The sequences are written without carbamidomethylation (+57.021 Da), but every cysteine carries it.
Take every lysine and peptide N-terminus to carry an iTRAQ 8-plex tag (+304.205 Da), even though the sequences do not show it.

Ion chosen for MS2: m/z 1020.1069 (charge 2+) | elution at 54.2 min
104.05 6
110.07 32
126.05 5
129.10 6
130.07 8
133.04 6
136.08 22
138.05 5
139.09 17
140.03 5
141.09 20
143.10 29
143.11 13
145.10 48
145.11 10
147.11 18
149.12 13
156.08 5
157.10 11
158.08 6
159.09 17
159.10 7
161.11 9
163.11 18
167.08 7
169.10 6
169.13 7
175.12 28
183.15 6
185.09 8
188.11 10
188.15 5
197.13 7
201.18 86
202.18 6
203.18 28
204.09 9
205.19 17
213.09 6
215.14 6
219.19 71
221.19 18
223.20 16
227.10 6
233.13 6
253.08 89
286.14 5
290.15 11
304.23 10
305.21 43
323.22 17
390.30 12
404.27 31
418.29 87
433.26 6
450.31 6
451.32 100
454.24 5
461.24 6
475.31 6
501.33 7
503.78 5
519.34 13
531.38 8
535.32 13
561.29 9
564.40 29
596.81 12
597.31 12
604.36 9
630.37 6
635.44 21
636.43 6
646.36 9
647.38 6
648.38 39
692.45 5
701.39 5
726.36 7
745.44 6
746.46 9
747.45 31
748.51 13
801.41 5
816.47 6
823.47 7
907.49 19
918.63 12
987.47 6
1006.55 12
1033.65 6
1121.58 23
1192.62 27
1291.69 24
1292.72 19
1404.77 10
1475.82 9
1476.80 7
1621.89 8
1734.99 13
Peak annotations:
| m/z | ion |
|---|---|
| 451.32 | y1 +K |
| 564.40 | y2 +I |
| 635.44 | y3 +A |
| 748.51 | y4 +L |
| 918.63 | y6 +AV |
| 1033.65 | y7 +D |
| 1621.89 | y12 |
| 418.29 | b1 +L |
| 519.34 | b2 +T |
| 648.38 | b3 +E |
| 747.45 | b4 +V |
| 907.49 | b5 +C |
| 1006.55 | b6 +V |
| 1121.58 | b7 +D |
| 1192.62 | b8 +A |
| 1291.69 | b9 +V |
| 1404.77 | b10 +L |
| 1475.82 | b11 +A |
| 501.33 | b2-H2O |
| 630.37 | b3-H2O |
| 390.30 | a1 |
| 286.14 | int(VDA) |
| 133.04 | imm. C(cam) |
Match: LTEVCVDAVLAIK (confidence 0.99)
Elemental formula: C77[13C]14H159N21[15N]2O26S
Intensity explained: 32%
Organism: Penaeus vannamei
Order not shown by the fragments: none

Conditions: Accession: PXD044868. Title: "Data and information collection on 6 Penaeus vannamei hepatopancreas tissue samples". Sample species: Penaeus vannamei. The sample: material: hepatopancreas; treatment: white spot syndrome virus infection; time: 12 h post infection. Peptides were produced with trypsin as the protease. Instrument for these spectra: Q Exactive HF.